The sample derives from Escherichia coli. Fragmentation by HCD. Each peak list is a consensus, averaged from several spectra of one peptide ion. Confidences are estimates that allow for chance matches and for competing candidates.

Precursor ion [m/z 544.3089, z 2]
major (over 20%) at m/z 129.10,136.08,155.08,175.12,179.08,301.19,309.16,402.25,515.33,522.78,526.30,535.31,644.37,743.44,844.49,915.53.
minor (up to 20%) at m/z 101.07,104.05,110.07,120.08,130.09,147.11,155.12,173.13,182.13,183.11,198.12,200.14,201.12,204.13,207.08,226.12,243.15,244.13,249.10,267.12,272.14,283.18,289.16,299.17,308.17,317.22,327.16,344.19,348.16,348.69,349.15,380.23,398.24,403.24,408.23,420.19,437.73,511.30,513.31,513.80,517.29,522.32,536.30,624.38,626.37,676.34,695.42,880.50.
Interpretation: K(+43.99)ATVELLNR (confidence 0.99)
Mods: carboxylation on K1; Elemental formula: C46H82N14O16; Calculated mass: 1086.6033 Da; Backbone bonds with an ion: 8 of 8; Organism: Escherichia coli; Stretches of unproven order: none
Fragment matches: y(1)+ (175.12) | y(2)+ (289.16) | y(3)+ (402.25) | y(4)+ (515.33) | y(5)+ (644.37) | y(6)+ (743.44) | y(7)+ (844.49) | y(8)+ (915.53) | b(2)+ (244.13) | y(2)-NH3+ (272.14) | y(5)-H2O+ (626.37) | b(2)-H2O+ (226.12) | b(3)-H2O+ (327.16) | precursor-H2O++ (535.31) | y(3)+ isotope (403.24)